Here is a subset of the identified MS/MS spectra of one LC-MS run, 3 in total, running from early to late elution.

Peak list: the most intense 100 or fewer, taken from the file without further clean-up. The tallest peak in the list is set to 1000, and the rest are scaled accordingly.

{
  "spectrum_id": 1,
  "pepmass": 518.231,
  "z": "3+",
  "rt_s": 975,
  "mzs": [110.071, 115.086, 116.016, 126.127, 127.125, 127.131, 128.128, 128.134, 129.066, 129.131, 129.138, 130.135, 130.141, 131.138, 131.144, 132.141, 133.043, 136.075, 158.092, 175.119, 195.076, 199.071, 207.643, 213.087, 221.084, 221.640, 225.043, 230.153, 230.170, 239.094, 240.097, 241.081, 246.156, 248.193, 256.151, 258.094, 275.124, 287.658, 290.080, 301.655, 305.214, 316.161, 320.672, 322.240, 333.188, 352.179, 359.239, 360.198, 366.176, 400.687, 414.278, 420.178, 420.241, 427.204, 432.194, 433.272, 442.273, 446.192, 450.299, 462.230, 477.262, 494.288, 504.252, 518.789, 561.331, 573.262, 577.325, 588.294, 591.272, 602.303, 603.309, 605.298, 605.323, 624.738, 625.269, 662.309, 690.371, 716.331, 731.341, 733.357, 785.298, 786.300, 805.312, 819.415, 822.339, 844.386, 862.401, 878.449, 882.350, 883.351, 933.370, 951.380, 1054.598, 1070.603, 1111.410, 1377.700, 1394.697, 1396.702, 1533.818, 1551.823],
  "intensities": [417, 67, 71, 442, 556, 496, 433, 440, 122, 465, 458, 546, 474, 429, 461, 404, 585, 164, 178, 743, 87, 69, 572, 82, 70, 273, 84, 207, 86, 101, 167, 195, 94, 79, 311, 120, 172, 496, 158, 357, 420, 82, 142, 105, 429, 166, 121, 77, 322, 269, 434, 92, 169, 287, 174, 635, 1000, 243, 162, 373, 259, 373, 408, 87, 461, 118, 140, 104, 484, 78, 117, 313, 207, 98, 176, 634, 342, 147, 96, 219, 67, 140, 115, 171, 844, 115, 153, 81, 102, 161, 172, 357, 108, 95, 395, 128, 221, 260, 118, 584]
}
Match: (+304.21)-HC(+57.02)EC(+57.02)AEEGTR 99%
Chemical formula: C54[13C]7H98N18[15N]2O23S2
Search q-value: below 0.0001
Fragment matches:
b1+ 442.273
y7+ 822.339
y1+ 175.119
y6+ 662.309
imm C(cam) 133.043
reporter 127.125
reporter 130.135
reporter 127.131
y5+ 591.272
reporter 130.141
reporter 129.131
reporter 131.144
reporter 129.138
reporter 126.127
reporter 128.134
a1+ 414.278
reporter 128.128
reporter 131.138
y3+ 333.188
whole tag 305.214
imm H 110.071
reporter 132.141
y9+ 1111.410
y4+ 462.230
y8+ 951.380
b2++ 301.655
b3++ 366.176
b1++ 221.640
b4++ 446.192
y1-NH3+ 158.092
y8-H2O+ 933.370
y5-H2O+ 573.262
y7-NH3+ 805.312
b3+ 731.341
y3-NH3+ 316.161
b2+ 602.303

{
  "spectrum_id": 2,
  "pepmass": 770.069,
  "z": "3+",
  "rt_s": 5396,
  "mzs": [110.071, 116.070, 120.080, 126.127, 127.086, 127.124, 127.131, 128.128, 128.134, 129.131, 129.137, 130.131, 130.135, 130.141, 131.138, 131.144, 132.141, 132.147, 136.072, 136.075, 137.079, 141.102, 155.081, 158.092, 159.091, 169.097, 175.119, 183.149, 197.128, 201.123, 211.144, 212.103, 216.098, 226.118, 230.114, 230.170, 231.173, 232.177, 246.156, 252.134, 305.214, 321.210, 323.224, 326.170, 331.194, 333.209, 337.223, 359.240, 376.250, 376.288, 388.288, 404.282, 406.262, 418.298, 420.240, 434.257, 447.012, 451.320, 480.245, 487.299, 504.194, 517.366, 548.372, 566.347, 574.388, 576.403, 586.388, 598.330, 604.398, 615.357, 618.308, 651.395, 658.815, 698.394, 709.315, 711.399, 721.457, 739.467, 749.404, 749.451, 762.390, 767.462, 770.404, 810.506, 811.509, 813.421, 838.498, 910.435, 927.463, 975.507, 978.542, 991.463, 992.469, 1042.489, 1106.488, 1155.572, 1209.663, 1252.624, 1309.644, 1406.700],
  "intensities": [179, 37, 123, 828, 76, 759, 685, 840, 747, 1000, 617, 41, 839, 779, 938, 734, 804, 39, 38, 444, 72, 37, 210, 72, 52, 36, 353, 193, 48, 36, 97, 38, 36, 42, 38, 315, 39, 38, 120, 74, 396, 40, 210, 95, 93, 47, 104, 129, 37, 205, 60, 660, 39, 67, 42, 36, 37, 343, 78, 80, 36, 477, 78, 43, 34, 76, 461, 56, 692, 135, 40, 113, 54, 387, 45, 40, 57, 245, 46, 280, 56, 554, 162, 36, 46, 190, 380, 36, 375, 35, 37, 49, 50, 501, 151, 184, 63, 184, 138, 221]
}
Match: (+304.21)-VLSYAPGPLDNDM(+15.99)QQLAR 99%
Chemical formula: C94[13C]7H163N25[15N]2O32S
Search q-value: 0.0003
Fragment matches:
reporter 129.131
reporter 131.138
reporter 128.128
reporter 130.135
reporter 126.127
reporter 132.141
reporter 130.141
reporter 127.124
reporter 128.134
reporter 131.144
b3+ 604.398
reporter 127.131
b1+ 404.282
reporter 129.137
b4+ 767.462
y9-CH4SO+ 1042.489
b2+ 517.366
b3-H2O+ 586.388
imm Y 136.075
whole tag 305.214
y6-CH4SO+ 698.394
b5+ 838.498
y8-CH4SO+ 927.463
y1+ 175.119
b4-H2O+ 749.451
a4+ 739.467
y13-CH4SO+ 1406.700
internal PG 155.081
a1+ 376.288
internal PL-CO 183.149
y7-CH4SO+ 813.421
y10-CH4SO+ 1155.572
y11-CH4SO+ 1252.624
y9+ 1106.488
y12-CH4SO+ 1309.644
y5+ 615.357
y3+ 359.240
y2+ 246.156
internal PL 211.144
internal PLD 326.170
y4+ 487.299
internal PGPLD 480.245
a3+ 576.403
internal PG-CO 127.086
internal PGP 252.134
imm Y 13C 137.079
y1-NH3+ 158.092
y6+ 762.390
y5-NH3+ 598.330
y11++ 658.815
y8+ 13C 992.469
y8+ 991.463
internal APG 226.118
reporter 130.131
reporter 132.147
internal AP-CO 141.102
internal AP 169.097
internal LS 201.123
a5+ 810.506

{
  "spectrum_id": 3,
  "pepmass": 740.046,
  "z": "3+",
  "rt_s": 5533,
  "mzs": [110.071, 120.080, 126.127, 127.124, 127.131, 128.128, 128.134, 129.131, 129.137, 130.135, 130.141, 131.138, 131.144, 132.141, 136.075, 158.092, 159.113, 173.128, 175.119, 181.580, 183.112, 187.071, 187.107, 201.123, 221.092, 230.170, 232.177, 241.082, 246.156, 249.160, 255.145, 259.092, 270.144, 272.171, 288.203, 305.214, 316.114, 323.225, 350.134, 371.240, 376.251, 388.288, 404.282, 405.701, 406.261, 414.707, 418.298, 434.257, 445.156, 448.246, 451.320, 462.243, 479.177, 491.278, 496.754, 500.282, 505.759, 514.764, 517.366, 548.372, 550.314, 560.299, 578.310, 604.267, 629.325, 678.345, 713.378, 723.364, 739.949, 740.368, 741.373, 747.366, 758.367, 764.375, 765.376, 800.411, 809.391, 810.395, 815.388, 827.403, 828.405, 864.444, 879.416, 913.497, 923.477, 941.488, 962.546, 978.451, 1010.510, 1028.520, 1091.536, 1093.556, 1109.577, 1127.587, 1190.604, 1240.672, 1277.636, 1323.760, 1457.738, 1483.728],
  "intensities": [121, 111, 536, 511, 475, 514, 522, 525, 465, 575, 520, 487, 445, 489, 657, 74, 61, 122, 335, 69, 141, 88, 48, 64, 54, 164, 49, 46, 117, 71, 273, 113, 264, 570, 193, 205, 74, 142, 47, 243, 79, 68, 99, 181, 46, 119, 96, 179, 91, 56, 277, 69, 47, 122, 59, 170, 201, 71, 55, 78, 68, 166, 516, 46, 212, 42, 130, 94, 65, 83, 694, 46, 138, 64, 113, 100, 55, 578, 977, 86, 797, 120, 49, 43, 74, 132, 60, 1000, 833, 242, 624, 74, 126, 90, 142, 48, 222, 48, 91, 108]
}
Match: (+304.21)-EGSYSISVLYGEEEVPR 99%
Chemical formula: C92[13C]7H153N21[15N]2O34
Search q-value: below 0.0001
Fragment matches:
y8+ 978.451
y7+ 815.388
b7-H2O+ 1010.510
b5+ 828.405
imm Y 136.075
y9+ 1091.536
b5-H2O+ 810.395
reporter 130.135
y2+ 272.171
reporter 126.127
reporter 129.131
reporter 128.134
reporter 130.141
b3+ 578.310
reporter 128.128
reporter 127.124
reporter 132.141
reporter 131.138
reporter 127.131
reporter 129.137
reporter 131.144
y1+ 175.119
y2-NH3+ 255.145
y3+ 371.240
b7+ 1028.520
y11+ 1277.636
y5+ 629.325
whole tag 305.214
b1+ 434.257
y4+ 500.282
b3-H2O+ 560.299
y10+ 1190.604
internal SI-H2O 183.112
y6+ 758.367
b6+ 941.488
b8-H2O+ 1109.577
b2+ 491.278
internal SI-CO 173.128
internal EE 259.092
a5+ 800.411
b4-H2O+ 723.364
internal GEEE 445.156
b8+ 1127.587
internal GE 187.071
internal GEE 316.114
b6-H2O+ 923.477
y1-NH3+ 158.092
a3+ 550.314
internal SI 201.123
internal SV-CO 159.113
internal YG 221.092
internal SV 187.107
b9+ 1240.672
internal YGE 350.134
internal YGEE 479.177
a1+ 406.261
internal EE-H2O 241.082
a6+ 913.497

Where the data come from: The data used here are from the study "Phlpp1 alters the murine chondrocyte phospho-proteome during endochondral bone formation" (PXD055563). The sample material stems from Mus musculus. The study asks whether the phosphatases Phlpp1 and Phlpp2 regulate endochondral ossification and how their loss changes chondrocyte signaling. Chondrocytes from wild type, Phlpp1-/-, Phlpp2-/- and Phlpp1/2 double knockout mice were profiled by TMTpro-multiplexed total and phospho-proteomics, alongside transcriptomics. The proteins had been digested by trypsin. Instrument of acquisition: Orbitrap Fusion Lumos.